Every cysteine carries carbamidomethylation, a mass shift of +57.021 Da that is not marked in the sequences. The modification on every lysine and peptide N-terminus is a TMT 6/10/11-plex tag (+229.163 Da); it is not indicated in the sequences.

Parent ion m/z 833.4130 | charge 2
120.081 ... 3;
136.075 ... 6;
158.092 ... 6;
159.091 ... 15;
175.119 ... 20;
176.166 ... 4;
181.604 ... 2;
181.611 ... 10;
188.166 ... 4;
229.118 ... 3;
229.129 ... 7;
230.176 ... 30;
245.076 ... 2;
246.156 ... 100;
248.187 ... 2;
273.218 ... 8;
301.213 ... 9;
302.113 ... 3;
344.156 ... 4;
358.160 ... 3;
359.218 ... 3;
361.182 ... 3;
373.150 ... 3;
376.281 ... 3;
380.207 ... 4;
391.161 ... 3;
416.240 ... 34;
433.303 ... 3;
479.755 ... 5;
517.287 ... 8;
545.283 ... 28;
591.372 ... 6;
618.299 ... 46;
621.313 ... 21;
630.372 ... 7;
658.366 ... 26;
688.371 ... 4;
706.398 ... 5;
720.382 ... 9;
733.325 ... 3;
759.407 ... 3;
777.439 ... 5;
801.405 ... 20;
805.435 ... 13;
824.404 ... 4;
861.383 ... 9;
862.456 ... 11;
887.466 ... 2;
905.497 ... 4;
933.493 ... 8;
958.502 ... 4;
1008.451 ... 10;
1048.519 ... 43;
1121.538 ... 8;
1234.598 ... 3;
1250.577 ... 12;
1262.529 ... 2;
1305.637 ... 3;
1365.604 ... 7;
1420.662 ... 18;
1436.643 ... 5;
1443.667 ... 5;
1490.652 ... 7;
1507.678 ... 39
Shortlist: {"ADELFGADWADAR": "99%"}
Formula: C71[13C]4H109N18[15N]O24; Mass error: +7.0 ppm; Explained intensity: 69%; Bonds covered: 12 of 12; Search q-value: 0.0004; Protein's organism: Escherichia coli; Measured neutral mass: 1664.811 Da; Stretches of unproven order: none
Annotation: Imm-F 120.081; y_1-NH3 158.092; Imm-W 159.091; y_1 175.119; y_2-NH3 229.129; internal-DE 245.076; y_2 246.156; b_1 301.213; internal-DW 302.113; y_3-NH3 344.156; y_6-H2O^2 358.160; y_3 361.182; internal-ADW 373.150; internal-FGAD 391.161; b_2 416.240; a_3 517.287; b_3 545.283; y_5 618.299; a_4 630.372; b_4 658.366; y_6 733.325; a_5 777.439; b_5 805.435; p-H2O^2 824.404; y_8 861.383; b_6 862.456; a_7 905.497; b_7 933.493; y_9 1008.451; b_8 1048.519; y_10 1121.538; b_9 1234.598; y_11 1250.577; b_10 1305.637; y_12 1365.604; b_11 1420.662

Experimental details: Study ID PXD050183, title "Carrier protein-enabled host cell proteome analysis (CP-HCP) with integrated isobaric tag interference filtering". Sampled organism(s): Escherichia coli. Experimental condition: strain: DH5-alpha; material: cell lysate digest; medium: LB broth. Enzyme: trypsin. Which instrument and fragmentation? Orbitrap Fusion and HCD.